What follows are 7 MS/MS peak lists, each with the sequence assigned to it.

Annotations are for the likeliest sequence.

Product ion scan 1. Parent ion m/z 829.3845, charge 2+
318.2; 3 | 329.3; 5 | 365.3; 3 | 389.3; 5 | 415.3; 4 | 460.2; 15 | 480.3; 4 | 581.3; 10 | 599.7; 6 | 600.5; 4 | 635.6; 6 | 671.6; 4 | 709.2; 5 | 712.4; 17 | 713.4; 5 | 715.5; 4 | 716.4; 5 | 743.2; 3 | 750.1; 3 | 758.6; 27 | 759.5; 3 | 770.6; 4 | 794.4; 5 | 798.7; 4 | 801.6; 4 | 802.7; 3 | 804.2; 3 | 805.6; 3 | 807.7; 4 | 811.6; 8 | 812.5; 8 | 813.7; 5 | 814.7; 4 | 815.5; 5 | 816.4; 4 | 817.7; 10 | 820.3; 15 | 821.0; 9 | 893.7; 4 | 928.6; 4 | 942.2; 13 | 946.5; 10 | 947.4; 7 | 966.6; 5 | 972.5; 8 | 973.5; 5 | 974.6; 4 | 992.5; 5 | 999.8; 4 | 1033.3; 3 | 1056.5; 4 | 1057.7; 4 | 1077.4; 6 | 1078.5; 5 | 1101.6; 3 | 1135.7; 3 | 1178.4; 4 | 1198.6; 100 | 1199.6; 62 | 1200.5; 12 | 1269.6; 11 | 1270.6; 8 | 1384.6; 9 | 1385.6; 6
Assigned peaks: 1198.6: y10, 1199.6: y10 13C, 758.6: y13++, 712.4: y6, 460.2: b5, 820.3: prec-H2O++, 1269.6: y11, 946.5: b9, 581.3: y5, 1384.6: y12, 972.5: y8, 1270.6: y11 13C, 947.4: b9 13C, 1077.4: b10, 1385.6: y12 13C, 713.4: y6 13C, 973.5: y8 13C, 1078.5: b10 13C, 389.3: b4, 480.3: y4, 365.3: y3, 1101.6: y9
Peptide call: AAMDAPEFLMTDFAK, probability 0.99
Measured neutral mass: 1656.754 Da

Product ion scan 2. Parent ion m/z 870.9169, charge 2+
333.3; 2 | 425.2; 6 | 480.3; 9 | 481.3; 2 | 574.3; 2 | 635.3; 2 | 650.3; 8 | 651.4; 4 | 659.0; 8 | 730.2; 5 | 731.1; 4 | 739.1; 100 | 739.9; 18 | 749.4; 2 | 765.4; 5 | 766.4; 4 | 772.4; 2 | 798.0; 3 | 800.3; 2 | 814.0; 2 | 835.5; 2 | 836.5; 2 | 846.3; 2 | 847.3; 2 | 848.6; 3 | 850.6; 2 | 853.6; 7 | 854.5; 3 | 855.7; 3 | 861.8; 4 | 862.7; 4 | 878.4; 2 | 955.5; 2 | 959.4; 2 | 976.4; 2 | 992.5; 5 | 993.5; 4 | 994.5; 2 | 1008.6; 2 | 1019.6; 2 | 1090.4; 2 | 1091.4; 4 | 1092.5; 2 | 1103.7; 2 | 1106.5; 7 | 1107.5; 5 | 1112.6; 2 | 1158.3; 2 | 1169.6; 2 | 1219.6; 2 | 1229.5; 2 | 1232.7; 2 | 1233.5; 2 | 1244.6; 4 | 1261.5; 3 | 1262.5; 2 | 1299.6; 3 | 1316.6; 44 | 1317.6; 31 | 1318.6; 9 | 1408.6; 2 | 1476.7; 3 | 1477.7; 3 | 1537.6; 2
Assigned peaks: 739.1: y13++, 1316.6: y12, 1317.6: y12 13C, 480.3: y4, 650.3: y6, 659.0: y12++, 1106.5: y10, 425.2: b3, 1107.5: y10 13C, 992.5: y9, 765.4: y7, 1244.6: b11-NH3, 993.5: y9 13C, 861.8: prec-H2O++, 651.4: y6 13C, 1091.4: b9, 1261.5: b11, 1299.6: y12-NH3, 1476.7: y13, 1477.7: y13 13C, 959.4: b8-NH3, 1262.5: b11 13C, 1092.5: b9 13C, 976.4: b8, 481.3: y4 13C, 749.4: b6, 1408.6: b12
Peptide call: TYC(cam)PLNNLDGLFEGK, probability 0.99
Measured neutral mass: 1739.819 Da

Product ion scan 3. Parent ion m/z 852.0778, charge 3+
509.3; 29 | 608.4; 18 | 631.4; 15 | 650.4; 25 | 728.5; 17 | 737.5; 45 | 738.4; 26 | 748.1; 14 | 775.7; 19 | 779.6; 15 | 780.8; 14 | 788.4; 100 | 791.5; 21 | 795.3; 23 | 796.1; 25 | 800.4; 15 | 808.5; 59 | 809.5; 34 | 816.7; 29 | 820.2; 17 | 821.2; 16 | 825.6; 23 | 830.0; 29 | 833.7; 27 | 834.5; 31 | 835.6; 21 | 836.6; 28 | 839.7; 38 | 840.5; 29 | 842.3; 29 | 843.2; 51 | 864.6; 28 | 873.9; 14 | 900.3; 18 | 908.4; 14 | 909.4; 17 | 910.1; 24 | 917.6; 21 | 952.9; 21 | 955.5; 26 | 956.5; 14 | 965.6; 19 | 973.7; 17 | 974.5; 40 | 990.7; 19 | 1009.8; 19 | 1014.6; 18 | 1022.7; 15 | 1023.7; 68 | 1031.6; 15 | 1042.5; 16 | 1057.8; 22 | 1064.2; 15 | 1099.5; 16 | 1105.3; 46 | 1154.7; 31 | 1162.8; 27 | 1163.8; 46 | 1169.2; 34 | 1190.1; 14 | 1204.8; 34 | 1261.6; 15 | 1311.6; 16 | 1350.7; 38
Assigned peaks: 1023.7: b19++, 808.5: y7, 1105.3: b20++, 1163.8: y21++, 737.5: y6, 809.5: y7 13C, 1169.2: b21++, 1204.8: b22++, 509.3: y4, 955.5: y8, 738.4: y6 13C, 791.5: b15-H2O++ or y7-NH3, 1014.6: b19-H2O++, 608.4: y5, 728.5: b13++, 909.4: b17++, 1311.6: b11, 1042.5: y9, 1099.5: y10, 800.4: b15++, 1031.6: y19++, 748.1: b14-H2O++, 956.5: y8 13C, 873.9: b16++
Peptide call: DITYNPHEDLLGSGSFAEVYQAK, probability 0.99
Measured neutral mass: 2553.212 Da

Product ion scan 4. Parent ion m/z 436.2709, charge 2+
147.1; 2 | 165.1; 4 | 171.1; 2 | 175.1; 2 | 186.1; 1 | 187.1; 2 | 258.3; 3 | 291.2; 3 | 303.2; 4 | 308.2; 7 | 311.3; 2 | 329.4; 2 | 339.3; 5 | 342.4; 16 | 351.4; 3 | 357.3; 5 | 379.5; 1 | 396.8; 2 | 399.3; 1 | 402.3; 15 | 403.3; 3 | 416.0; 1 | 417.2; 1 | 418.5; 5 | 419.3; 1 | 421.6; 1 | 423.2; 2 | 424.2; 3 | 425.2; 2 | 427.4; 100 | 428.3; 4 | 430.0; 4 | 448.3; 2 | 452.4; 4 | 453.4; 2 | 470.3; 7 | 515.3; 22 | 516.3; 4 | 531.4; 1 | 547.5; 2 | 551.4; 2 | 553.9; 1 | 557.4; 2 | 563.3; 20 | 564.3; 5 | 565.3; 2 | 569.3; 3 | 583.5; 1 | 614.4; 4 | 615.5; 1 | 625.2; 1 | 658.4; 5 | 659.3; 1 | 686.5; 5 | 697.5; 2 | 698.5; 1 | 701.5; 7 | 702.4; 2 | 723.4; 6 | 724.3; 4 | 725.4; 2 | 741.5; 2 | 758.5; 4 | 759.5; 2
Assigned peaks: 427.4: prec-H2O++, 515.3: y4, 342.4: y6-H2O++, 402.3: y3, 701.5: y6, 470.3: b5, 339.3: b4-H2O, 357.3: b4, 516.3: y4 13C, 614.4: y5, 303.2: y2, 452.4: b5-H2O, 758.5: y7, 351.4: y6++, 403.3: y3 13C, 551.4: b6-H2O, 702.4: y6 13C, 759.5: y7 13C, 615.5: y5 13C
Peptide call: LGSVIVQR, probability 0.99
Measured neutral mass: 870.527 Da

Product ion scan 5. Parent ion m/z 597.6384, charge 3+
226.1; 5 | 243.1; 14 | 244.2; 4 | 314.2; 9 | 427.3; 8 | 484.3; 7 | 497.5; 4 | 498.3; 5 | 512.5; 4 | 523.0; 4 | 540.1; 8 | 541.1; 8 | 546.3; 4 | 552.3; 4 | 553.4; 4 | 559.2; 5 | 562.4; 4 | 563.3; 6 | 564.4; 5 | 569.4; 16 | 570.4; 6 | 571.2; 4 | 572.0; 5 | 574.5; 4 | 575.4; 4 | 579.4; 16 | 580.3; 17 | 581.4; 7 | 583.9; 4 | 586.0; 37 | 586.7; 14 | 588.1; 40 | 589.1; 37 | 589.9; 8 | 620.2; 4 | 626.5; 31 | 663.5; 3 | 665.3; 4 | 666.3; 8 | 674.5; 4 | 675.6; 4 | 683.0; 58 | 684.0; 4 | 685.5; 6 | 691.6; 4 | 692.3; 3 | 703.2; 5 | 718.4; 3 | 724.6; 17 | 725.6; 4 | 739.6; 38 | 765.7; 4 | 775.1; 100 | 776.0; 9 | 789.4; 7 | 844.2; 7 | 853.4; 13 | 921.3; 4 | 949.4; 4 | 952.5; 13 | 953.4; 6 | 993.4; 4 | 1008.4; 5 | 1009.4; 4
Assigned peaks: 775.1: y15++, 683.0: y13++, 739.6: y14++, 626.5: y12++, 580.3: b6-NH3, 579.4: y5, 569.4: a6, 243.1: b2, 952.5: b10-H2O, 314.2: b3, 427.3: b4, 581.4: b6-NH3 13C
Peptide call: NQAIIGDNGSLEHPTPK, probability 0.90
Measured neutral mass: 1789.893 Da

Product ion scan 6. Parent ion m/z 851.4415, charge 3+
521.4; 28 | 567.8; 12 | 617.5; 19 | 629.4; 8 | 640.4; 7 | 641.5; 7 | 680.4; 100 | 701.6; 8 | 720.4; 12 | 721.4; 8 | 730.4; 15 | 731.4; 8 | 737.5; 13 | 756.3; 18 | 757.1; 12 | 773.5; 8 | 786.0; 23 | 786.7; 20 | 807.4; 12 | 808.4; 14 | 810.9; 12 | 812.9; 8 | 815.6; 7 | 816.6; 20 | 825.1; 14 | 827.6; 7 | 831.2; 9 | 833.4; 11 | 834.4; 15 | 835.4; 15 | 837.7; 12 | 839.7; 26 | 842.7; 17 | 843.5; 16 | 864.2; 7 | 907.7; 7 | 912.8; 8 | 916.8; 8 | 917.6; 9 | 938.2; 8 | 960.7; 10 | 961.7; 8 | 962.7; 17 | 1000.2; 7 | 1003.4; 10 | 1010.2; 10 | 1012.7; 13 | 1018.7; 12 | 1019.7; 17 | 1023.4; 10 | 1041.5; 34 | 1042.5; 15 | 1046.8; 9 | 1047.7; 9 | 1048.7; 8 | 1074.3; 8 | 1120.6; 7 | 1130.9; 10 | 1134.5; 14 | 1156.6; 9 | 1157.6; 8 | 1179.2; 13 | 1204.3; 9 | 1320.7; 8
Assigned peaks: 1041.5: y10, 521.4: y10++, 617.5: b11++, 756.3: b13++, 1019.7: b18++, 962.7: b17++, 730.4: y7, 1042.5: y10 13C, 1134.5: b10, 567.8: b10++, 1156.6: y11, 629.4: y6, 731.4: y7 13C, 640.4: b6-H2O
Peptide call: VSLDDKEAYIVYDPTLTNPGTLK, probability 0.90
Measured neutral mass: 2551.303 Da

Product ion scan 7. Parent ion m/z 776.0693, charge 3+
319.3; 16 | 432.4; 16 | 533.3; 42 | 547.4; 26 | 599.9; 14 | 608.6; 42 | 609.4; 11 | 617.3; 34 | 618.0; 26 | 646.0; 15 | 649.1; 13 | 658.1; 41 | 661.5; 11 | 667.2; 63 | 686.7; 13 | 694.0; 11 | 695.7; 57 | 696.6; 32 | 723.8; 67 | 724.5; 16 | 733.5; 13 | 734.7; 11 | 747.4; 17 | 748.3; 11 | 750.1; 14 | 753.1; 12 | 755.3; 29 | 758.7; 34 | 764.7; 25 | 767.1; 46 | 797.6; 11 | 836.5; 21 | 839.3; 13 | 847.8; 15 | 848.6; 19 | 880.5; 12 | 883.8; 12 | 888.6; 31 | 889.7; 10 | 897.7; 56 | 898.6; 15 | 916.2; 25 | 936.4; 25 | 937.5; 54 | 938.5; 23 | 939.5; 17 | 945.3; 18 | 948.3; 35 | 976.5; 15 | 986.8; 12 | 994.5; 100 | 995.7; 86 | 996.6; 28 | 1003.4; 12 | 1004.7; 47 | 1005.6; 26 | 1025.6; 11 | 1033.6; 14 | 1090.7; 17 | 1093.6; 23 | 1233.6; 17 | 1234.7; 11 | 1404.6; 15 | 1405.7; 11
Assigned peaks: 994.5: y10, 723.8: b14++, 667.2: b12++, 695.7: b13++ or y14++, 897.7: b17++, 937.5: y9, 1004.7: b19++, 533.3: y5, 608.6: b11-H2O++, 948.3: b18++, 617.3: b11++, 888.6: b17-H2O++, 547.4: y11++, 936.4: b8, 938.5: y9 13C, 1093.6: y11, 1233.6: b11, 1090.7: b21++, 319.3: y3, 432.4: y4, 847.8: b16++, 976.5: y10-H2O, 733.5: y7, 880.5: y8, 797.6: b15++, 1234.7: b11 13C
Peptide call: LHLQTEVDPSLVGGM(ox)TVTIGDK, probability 0.99
Measured neutral mass: 2325.186 Da

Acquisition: Sample from Magallana gigas. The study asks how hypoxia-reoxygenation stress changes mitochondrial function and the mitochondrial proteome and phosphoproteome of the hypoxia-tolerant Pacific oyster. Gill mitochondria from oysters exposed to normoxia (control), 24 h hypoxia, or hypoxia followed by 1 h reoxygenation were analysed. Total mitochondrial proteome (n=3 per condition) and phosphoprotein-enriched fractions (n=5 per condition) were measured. Cleaved with trypsin. MS2 resolution: low (0.5 m/z tolerance).